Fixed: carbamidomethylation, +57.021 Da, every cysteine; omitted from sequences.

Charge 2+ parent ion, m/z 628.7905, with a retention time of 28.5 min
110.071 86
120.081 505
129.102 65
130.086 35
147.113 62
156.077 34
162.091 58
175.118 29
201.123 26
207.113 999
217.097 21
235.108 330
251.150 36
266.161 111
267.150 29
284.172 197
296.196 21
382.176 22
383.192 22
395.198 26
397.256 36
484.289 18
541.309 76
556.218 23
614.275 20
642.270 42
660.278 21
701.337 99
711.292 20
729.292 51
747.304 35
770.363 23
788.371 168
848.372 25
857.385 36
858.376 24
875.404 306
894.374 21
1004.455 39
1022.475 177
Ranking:
1) SFFSSCGSLHK 99%
Modified residues: only the fixed ones | Precursor mass error: +0.7 ppm | Matched intensity: 88% | Cleavages seen: 9 of 10 | Observed mass: 1255.566 Da | Stretches of unproven order: S1-F2
Peaks accounted for:
a2 207.113
imm. F 120.081
b2 235.108
y8 875.404
y2 284.172
y9 1022.475
y7 788.371
y2-H2O 266.161
y6 701.337
imm. H 110.071
y5 541.309
y1-H2O 129.102
y1 147.113
y9-H2O 1004.455
y3 397.256
y8-H2O 857.385
LH internal 251.150
y1-NH3 130.086
SL internal 201.123
y8-NH3 858.376
y7-H2O 770.363
b3 382.176
b2-H2O 217.097
y4 484.289

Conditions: Recorded for this sample: run type: standard. Fragmentation = HCD. Origin: chemical peptide synthesis.